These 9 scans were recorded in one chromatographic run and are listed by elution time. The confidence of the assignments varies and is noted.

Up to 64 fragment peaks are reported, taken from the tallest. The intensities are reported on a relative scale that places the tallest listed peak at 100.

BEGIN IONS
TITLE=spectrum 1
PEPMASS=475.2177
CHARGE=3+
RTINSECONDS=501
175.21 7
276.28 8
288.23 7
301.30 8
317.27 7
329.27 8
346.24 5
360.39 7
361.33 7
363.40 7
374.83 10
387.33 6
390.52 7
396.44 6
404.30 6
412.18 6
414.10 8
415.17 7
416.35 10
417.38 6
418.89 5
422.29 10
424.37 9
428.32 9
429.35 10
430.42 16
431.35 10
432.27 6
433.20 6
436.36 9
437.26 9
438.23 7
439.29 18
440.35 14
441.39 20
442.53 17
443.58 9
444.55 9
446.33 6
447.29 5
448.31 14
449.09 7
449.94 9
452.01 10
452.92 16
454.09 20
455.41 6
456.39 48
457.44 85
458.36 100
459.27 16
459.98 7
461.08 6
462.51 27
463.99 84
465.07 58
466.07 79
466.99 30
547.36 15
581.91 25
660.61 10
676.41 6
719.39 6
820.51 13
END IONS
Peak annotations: no ion series assigned
Candidates, best first: no confident match

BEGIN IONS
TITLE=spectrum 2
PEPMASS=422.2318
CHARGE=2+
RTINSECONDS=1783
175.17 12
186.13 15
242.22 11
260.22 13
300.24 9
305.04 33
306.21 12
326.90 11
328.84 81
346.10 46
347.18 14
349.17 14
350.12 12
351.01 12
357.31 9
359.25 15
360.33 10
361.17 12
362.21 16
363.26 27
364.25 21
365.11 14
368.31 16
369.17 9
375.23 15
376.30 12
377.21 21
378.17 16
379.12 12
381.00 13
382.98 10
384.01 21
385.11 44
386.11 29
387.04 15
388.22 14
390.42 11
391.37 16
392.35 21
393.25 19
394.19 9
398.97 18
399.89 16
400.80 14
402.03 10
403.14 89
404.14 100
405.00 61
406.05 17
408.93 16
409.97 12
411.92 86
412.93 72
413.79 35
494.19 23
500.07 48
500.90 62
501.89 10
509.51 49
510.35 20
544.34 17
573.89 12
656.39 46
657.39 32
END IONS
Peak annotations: no ion series assigned
Candidates, best first: no confident match

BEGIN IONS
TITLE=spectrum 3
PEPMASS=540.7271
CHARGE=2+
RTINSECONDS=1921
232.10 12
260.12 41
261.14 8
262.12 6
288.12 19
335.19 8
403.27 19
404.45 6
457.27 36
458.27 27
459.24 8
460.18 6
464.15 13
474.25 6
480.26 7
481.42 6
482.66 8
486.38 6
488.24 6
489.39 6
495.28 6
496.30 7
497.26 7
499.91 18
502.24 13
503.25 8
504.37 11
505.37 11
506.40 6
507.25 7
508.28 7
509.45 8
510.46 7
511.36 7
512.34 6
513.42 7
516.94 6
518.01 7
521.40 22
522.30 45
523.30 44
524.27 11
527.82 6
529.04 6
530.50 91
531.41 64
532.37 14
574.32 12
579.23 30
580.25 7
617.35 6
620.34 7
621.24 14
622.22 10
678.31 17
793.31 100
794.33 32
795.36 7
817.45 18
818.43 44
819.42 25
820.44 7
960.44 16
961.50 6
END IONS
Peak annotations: 335.19 = y2+ +C(+57.02)R; 464.15 = y3+ +E; 579.23 = y4+ +D; 678.31 = y5+ +V; 793.31 = y6+ +D; 288.12 = b2+ +C(+71.04)I; 403.27 = b3+ +D; 502.24 = b4+ +V; 617.35 = b5+ +D; 260.12 = a2+; 474.25 = a4+; 404.45 = b3+ iso1; 580.25 = y4+ iso1; 794.33 = y6+ iso1
Candidates, best first:
1. C(+71.04)IDVDEC(+57.02)R [0.35]
2. C(+71.04)LDVDEC(+57.02)R [0.35]
3. something unlisted [0.30]

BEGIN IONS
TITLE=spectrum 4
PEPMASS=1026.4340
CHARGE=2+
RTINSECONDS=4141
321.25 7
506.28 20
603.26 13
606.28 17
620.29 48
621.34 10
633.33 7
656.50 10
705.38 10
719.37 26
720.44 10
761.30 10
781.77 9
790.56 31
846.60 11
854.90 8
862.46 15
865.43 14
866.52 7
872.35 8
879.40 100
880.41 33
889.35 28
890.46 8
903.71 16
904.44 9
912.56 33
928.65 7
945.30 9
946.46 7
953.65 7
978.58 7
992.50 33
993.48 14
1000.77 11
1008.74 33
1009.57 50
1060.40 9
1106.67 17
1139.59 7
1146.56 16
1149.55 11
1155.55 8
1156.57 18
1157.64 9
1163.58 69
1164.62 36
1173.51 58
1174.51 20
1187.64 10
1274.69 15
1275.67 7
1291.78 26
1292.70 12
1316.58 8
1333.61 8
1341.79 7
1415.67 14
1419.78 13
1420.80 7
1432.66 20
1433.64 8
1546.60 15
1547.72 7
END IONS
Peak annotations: 321.25 = y2+ +C(+71.04)K; 506.28 = y4+ +GQ; 620.29 = y5+ +N; 719.37 = y6+ +V; 879.40 = y7+ +C(+57.02); 992.50 = y8+ +L; 1106.67 = y9+ +N; 1163.58 = y10+ +G; 1419.78 = y12+ +QQ; 790.56 = y13++ +C(+57.02); 854.90 = y14++ +E; 912.56 = y15++ +D; 633.33 = b5+; 761.30 = b6+ +Q; 889.35 = b7+ +Q; 1060.40 = b9+ +GN; 1173.51 = b10+ +L; 1333.61 = b11+ +C(+57.02); 1432.66 = b12+ +V; 1546.60 = b13+ +N; 603.26 = y5-NH3+; 862.46 = y7-NH3+; 1146.56 = y10-NH3+; 872.35 = b7-NH3+; 1155.55 = b10-H2O+; 1156.57 = b10-NH3+; 1316.58 = b11-NH3+; 1415.67 = b12-NH3+; 621.34 = y5+ iso1; 720.44 = y6+ iso1; 880.41 = y7+ iso1; 890.46 = b7+ iso1; 993.48 = y8+ iso1; 1157.64 = b10-NH3+ iso1; 1164.62 = y10+ iso1; 1174.51 = b10+ iso1; 1420.80 = y12+ iso1; 1433.64 = b12+ iso1; 1547.72 = b13+ iso1
Candidates, best first:
1. DIDEC(+57.02)QQGNLC(+57.02)VNGQC(+71.04)K [0.75]
2. something unlisted [0.25]

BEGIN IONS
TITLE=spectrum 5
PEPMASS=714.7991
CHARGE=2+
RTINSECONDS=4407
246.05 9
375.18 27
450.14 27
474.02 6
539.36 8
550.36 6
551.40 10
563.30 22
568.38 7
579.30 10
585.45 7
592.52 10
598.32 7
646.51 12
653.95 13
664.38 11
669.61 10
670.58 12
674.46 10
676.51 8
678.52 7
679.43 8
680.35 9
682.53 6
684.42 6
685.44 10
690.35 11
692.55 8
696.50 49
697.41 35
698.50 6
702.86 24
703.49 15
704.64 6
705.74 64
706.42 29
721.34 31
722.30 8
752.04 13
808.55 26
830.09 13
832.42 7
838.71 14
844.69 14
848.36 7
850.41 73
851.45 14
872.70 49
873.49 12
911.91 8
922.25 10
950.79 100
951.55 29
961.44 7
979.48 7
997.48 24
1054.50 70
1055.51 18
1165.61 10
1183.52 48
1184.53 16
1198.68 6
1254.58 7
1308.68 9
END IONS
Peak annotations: 450.14 = y3+ +C(+57.02)DR; 563.30 = y4+ +L; 664.38 = y5+ +T; 721.34 = y6+ +G; 850.41 = y7+ +E; 997.48 = y8+ +F; 1054.50 = y9+ +G; 1183.52 = y10+ +E; 592.52 = y10++; 246.05 = b2+ +C(+71.04)A; 375.18 = b3+ +E; 579.30 = b5+ +GF; 832.42 = y7-H2O+; 1165.61 = y10-H2O+; 690.35 = b6-H2O+; 848.36 = b8-H2O+; 961.44 = b9-H2O+; 680.35 = a6+; 705.74 = precursor-H2O++; 722.30 = y6+ iso1; 851.45 = y7+ iso1; 1055.51 = y9+ iso1; 1184.53 = y10+ iso1
Candidates, best first:
1. C(+71.04)AEGFEGTLC(+57.02)DR [0.70]
2. something unlisted [0.30]

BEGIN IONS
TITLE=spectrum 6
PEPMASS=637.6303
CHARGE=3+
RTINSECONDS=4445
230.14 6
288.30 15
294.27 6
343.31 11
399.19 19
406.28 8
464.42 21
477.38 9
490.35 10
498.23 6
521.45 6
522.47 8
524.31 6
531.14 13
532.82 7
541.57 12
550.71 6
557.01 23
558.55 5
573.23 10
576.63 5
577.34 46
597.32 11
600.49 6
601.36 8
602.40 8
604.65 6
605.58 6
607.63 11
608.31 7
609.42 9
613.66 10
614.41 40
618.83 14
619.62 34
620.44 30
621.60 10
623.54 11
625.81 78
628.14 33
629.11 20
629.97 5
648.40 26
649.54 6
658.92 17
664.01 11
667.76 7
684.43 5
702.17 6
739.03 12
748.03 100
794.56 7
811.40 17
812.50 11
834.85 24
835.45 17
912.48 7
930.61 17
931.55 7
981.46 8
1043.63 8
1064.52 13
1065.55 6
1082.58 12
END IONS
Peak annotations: 288.30 = y2+ +IR; 490.35 = y4+ +SD; 577.34 = y5+ +S; 648.40 = y6+ +A; 811.40 = y7+ +Y; 406.28 = y7++; 912.48 = y8+ +T; 664.01 = y12++; 748.03 = y14++ +PA; 834.85 = y15++ +C(+71.04); 550.71 = b10++; 667.76 = b12++ +YA; 739.03 = y14-H2O++; 399.19 = b3-H2O+; 981.46 = b9-H2O+; 1082.58 = b10-H2O+; 623.54 = b11-H2O++; 658.92 = b12-H2O++; 614.41 = a6+; 649.54 = y6+ iso1
Candidates, best first:
1. EIC(+71.04)PAGHGYTYASSDIR [0.90]
Modifications: propionamide on C3; Chemical formula: C82H123N23O28S; Mass error: +3.2 ppm; Species: Homo sapiens

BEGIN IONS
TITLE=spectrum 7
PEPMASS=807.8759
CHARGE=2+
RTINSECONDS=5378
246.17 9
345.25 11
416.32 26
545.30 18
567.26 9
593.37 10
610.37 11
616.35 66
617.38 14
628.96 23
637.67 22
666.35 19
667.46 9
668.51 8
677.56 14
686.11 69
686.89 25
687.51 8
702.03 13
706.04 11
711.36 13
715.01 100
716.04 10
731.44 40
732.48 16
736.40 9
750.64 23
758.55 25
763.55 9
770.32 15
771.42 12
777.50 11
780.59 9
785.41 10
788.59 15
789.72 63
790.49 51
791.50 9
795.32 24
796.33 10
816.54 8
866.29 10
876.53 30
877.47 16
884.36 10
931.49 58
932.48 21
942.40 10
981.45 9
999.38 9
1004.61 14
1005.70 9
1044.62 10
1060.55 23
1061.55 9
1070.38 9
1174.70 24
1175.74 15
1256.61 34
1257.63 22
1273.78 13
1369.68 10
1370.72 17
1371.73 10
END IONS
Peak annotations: no ion series assigned
Candidates, best first: not identified

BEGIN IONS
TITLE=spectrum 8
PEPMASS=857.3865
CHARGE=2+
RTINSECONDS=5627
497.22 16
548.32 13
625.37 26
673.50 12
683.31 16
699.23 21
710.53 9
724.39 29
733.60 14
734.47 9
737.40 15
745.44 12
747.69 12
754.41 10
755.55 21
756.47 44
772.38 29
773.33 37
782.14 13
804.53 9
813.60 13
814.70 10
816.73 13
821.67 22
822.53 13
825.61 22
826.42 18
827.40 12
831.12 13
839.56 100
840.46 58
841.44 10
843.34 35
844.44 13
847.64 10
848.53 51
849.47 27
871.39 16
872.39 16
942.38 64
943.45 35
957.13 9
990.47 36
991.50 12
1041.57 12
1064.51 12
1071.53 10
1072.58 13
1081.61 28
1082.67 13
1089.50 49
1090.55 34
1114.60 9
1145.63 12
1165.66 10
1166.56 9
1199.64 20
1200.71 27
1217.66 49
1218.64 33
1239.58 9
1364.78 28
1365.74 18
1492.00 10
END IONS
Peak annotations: 497.22 = y4+; 625.37 = y5+ +Q; 724.39 = y6+ +V; 871.39 = y7+ +M(+15.99); 942.38 = y8+ +A; 1041.57 = y9+ +V; 673.50 = b7+; 772.38 = b8+ +V; 843.34 = b9+ +A; 990.47 = b10+ +M(+15.99); 1089.50 = b11+ +V; 1217.66 = b12+ +Q; 1364.78 = b13+ +F; 754.41 = b8-H2O+; 1071.53 = b11-H2O+; 1072.58 = b11-NH3+; 1199.64 = b12-H2O+; 848.53 = precursor-H2O++; 844.44 = b9+ iso1; 943.45 = y8+ iso1; 991.50 = b10+ iso1; 1090.55 = b11+ iso1; 1218.64 = b12+ iso1; 1365.74 = b13+ iso1
Candidates, best first:
1. IGTDGTQVAM(+15.99)VQFTDD [0.90]
Modifications: oxidation on M10; Chemical formula: C71H112N18O29S; Mass error: +1.2 ppm; Species: Homo sapiens; Peptide ends: one end was not made by the enzyme

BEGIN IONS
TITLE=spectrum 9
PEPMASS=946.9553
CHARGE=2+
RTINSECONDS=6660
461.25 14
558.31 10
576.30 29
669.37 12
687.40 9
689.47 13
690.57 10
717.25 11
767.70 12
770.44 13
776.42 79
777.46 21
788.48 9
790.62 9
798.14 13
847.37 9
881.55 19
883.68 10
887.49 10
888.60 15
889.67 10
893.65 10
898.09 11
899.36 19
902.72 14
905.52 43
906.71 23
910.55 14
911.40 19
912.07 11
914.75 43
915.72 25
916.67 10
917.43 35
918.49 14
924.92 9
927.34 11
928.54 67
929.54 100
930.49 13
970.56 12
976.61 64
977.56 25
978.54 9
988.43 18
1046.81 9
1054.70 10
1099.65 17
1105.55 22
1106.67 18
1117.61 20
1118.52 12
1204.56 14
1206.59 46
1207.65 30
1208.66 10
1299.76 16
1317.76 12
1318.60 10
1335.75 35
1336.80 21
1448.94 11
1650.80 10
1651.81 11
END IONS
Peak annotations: 461.25 = y4+; 576.30 = y5+ +D; 689.47 = y6+ +L; 776.42 = y7+ +S; 905.52 = y8+ +E; 976.61 = y9+ +A; 1105.55 = y10+ +E; 1206.59 = y11+ +T; 1335.75 = y12+ +Q(+0.98); 1650.80 = y15+ +DSL; 558.31 = b5+; 687.40 = b6+ +Q(+0.98); 788.48 = b7+ +T; 917.43 = b8+ +E; 988.43 = b9+ +A; 1117.61 = b10+ +E; 1204.56 = b11+ +S; 887.49 = y8-H2O+; 669.37 = b6-H2O+; 770.44 = b7-H2O+; 899.36 = b8-H2O+; 777.46 = y7+ iso1; 906.71 = y8+ iso1; 918.49 = b8+ iso1; 977.56 = y9+ iso1; 1106.67 = y10+ iso1; 1118.52 = b10+ iso1; 1207.65 = y11+ iso1; 1336.80 = y12+ iso1; 1651.81 = y15+ iso1
Candidates, best first:
1. ELDSLQ(+0.98)TEAESLDNTVK [0.99]
Modifications: deamidation on Q6; Chemical formula: C78H129N19O35; Mass error: +3.3 ppm; Species: Homo sapiens

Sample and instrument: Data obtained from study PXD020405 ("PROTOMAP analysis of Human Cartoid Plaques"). Source species: Homo sapiens. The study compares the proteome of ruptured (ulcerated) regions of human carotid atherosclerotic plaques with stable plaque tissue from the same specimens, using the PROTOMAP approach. Recorded for this sample: material: carotid atherosclerotic plaque tissue; clinical group: carotid atherosclerosis; method: SDS-PAGE in-gel tryptic digest, label-free LC-MS/MS; fraction: gel band 2. The proteins underwent trypsin digestion. The fragments were produced by CID. MS2 resolution: low (0.5 m/z tolerance).